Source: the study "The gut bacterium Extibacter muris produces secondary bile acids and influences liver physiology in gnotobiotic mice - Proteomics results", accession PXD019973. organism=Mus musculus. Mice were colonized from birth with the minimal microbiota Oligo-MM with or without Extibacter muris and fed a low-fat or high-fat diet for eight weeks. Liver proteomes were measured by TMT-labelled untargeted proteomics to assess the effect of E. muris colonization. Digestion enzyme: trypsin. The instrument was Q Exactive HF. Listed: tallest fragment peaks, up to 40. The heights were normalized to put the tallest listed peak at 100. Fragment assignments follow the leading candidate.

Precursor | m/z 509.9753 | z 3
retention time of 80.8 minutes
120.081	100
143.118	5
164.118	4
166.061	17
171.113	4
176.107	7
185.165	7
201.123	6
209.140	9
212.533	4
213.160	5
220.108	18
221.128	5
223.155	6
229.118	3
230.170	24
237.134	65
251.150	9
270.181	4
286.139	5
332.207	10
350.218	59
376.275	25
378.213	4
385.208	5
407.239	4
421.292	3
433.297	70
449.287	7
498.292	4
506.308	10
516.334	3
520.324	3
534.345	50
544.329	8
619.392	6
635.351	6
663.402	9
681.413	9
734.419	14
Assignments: {"376.275": "y1 +K[TMT6plex]", "433.297": "y2 +G", "534.345": "y3 +T", "681.413": "y4 +F", "237.134": "b2 +VH", "350.218": "b3 +L", "449.287": "b4 +V", "506.308": "b5 +G", "619.392": "b6 +I", "734.419": "b7 +D", "516.334": "y3-H2O", "663.402": "y4-H2O", "332.207": "b3-H2O", "209.140": "a2", "421.292": "a4", "143.118": "int GI-CO", "171.113": "int GI", "185.165": "int LV-CO", "201.123": "int ID-CO", "213.160": "int LV", "223.155": "int HL-CO", "229.118": "int ID", "251.150": "int HL", "270.181": "int LVG", "286.139": "int GID", "385.208": "int VGID", "407.239": "int HLVG", "120.081": "immonium F", "230.170": "cleaved tag"}
Suggested sequence: VHLVGIDIFTGK[TMT6plex]
Estimated probability: 99%
PTMs: a TMT 6/10/11-plex tag on K12
Molecular formula: C69[13C]4H119N16[15N]O18
Error: +1.1 ppm
Matched intensity: 87%
Backbone bonds with an ion: 10 of 11